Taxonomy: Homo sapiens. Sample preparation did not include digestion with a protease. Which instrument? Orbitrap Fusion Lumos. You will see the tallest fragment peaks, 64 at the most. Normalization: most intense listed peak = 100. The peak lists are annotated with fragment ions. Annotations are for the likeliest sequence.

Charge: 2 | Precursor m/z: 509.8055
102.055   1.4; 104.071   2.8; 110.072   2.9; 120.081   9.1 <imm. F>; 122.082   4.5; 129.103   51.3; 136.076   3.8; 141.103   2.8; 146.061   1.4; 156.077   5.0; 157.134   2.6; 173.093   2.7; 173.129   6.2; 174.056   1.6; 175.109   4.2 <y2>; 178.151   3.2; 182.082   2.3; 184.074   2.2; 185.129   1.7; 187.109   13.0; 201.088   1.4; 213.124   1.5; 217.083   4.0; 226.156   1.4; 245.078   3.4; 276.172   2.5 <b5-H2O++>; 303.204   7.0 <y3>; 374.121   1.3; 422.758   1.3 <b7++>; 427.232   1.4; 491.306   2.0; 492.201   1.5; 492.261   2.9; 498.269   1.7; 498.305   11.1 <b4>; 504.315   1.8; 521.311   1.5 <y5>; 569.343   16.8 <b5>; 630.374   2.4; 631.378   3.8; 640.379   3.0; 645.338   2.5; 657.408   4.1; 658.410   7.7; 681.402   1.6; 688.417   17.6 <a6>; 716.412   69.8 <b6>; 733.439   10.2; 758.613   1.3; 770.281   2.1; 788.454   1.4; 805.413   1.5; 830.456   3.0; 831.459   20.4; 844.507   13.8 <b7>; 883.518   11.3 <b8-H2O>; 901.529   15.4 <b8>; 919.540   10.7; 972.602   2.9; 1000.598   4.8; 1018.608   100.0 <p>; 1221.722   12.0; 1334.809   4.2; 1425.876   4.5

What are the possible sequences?
RLIDAFKGV (0.99)